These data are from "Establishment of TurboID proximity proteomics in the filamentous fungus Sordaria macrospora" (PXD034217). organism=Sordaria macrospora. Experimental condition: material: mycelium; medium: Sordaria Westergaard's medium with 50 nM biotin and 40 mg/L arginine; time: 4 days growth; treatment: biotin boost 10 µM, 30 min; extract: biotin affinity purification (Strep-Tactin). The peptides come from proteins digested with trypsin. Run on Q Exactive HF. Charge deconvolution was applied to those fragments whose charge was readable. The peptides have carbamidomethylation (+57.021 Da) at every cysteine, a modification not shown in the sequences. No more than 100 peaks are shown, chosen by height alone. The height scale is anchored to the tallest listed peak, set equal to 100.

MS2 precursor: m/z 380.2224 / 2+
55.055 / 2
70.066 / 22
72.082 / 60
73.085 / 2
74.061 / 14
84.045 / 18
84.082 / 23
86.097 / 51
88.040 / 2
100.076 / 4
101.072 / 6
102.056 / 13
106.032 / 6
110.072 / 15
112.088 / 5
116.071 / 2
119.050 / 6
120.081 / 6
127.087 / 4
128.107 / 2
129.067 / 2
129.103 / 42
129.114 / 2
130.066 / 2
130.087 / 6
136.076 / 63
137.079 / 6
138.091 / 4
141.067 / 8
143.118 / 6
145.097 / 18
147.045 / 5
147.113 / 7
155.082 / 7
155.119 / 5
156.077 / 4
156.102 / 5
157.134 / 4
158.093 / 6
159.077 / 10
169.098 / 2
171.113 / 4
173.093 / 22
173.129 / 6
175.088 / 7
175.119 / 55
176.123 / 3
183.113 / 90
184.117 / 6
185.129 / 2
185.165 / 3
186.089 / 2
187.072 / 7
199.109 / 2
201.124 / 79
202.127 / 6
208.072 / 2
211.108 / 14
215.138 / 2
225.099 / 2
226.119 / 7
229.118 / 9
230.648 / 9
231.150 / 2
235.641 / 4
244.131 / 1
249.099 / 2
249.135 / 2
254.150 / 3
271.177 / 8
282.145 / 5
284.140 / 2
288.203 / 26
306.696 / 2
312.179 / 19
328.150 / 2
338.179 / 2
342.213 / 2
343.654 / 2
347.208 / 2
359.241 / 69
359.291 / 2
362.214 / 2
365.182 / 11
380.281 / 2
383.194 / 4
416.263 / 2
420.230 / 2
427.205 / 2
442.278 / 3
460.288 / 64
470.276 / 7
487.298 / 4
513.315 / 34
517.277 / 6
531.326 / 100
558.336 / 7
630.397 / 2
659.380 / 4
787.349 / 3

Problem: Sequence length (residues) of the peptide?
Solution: Residues: 7.

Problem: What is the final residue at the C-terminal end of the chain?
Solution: The residue is arginine (R).

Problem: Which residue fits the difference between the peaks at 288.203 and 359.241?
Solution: The peaks are 71.038 apart, matching alanine (A) with residue mass 71.037.

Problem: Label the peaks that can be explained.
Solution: imm V = 72.082, imm V M+1 = 73.085, imm T = 74.061, imm E-H2O = 84.045, imm L/I = 86.097, a1+ = 102.056, imm R-NH3 = 112.088, imm R = 129.114, internal VA-CO = 143.118, internal AT-CO = 145.097, internal AT-H2O = 155.082, internal AI-CO = 157.134, y1-NH3+ = 158.093, internal VA = 171.113, internal AT = 173.093, y1+ = 175.119, y1+ M+1 = 176.123, internal AI = 185.129, a2+ = 201.124, a2+ M+1 = 202.127, b2-H2O+ = 211.108, internal ATA-H2O = 226.119, b2+ = 229.118, y4++ = 230.648, y4++ M+1 = 231.150, internal ATA = 244.131, y2-NH3+ = 271.177, b3-H2O+ = 282.145, y2+ = 288.203, y6-H2O++ = 306.696, y3-NH3+ = 342.213, y3+ = 359.241, b4-H2O+ = 383.194, y4-H2O+ = 442.278, y4+ = 460.288, y5-H2O+ = 513.315, y5+ = 531.326, y6+ = 630.397

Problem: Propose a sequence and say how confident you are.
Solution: EVATAIR
Est. probability: 99%
Runners-up: nothing close